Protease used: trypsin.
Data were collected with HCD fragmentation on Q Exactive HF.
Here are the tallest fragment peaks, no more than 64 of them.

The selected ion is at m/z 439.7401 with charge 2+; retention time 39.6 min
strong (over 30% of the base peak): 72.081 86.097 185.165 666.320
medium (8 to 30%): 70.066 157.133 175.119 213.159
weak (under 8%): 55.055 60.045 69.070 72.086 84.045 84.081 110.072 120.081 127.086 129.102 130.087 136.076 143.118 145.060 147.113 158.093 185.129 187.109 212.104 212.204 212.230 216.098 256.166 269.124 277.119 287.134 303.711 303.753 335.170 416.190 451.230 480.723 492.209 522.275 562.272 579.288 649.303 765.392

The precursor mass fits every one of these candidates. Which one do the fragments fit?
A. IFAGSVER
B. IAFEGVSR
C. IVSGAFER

C (IVSGAFER). Match counts for b and y ions: 2 for A, 3 for B and 6 for C.

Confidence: 99%
Explained peaks:
y1: 175.12
y3: 451.23
y5: 579.29
y6: 666.32
y7: 765.39
b2: 213.16
y1-NH3: 158.09
y2-NH3: 287.13
a2: 185.17
int(SG): 145.06
int(VS): 187.11
int(SGA): 216.10
int(FE): 277.12
immonium S: 60.05
immonium V: 72.08
immonium E-H2O: 84.05
immonium L/I: 86.10
immonium F: 120.08